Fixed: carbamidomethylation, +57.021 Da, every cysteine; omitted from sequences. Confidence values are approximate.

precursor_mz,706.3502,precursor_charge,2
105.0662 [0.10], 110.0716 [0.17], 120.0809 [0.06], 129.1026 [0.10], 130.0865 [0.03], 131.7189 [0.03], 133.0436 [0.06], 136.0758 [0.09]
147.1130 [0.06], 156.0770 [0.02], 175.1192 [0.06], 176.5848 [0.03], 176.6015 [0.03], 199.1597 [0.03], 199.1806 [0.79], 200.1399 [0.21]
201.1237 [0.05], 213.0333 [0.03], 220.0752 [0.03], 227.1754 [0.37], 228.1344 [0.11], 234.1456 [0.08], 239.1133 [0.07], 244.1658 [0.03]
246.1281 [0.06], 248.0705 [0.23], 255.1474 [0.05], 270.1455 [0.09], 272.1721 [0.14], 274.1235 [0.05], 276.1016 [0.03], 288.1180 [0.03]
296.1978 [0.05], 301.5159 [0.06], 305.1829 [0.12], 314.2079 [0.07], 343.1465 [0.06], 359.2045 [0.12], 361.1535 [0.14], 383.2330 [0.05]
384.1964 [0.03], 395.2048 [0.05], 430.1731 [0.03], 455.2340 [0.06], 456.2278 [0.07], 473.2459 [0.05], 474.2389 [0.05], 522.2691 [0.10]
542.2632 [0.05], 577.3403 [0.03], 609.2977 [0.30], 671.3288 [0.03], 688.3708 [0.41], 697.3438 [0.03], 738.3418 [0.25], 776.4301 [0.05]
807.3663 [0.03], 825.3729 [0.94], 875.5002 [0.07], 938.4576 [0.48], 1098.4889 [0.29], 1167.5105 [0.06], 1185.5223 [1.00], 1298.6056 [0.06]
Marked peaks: y1 +R at 175.1192; y2 +P at 272.1721; y3 +S at 359.2045; y4 +Y at 522.2691; y5 +S at 609.2977; y6 +E at 738.3418; y7 +S at 825.3729; y8 +L at 938.4576; y9 +C at 1098.4889; y10 +S at 1185.5223; y11 +L at 1298.6056; b2 +LL at 227.1754; b3 +S at 314.2079; b4 +C at 474.2389; y2-NH3 at 255.1474; y7-H2O at 807.3663; y10-H2O at 1167.5105; b3-H2O at 296.1978; b4-H2O at 456.2278; a2 at 199.1806; prec-H2O++ at 697.3438; internal LS at 201.1237; internal SC-CO at 220.0752; internal CL-CO at 246.1281; internal SC at 248.0705; internal CL at 274.1235; internal LSC-H2O at 343.1465; internal LSC at 361.1535; imm. C(cam) at 133.0436; imm. Y at 136.0758
Possible identities:
  LLSCLSESYSPR: 99%
Bonds covered: 11 of 11
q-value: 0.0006
Species: Gallus gallus
Stretches of unproven order: none

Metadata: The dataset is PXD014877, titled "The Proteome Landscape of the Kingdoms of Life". Proteins were digested with trypsin. Instrument: Q Exactive (fragmentation by HCD).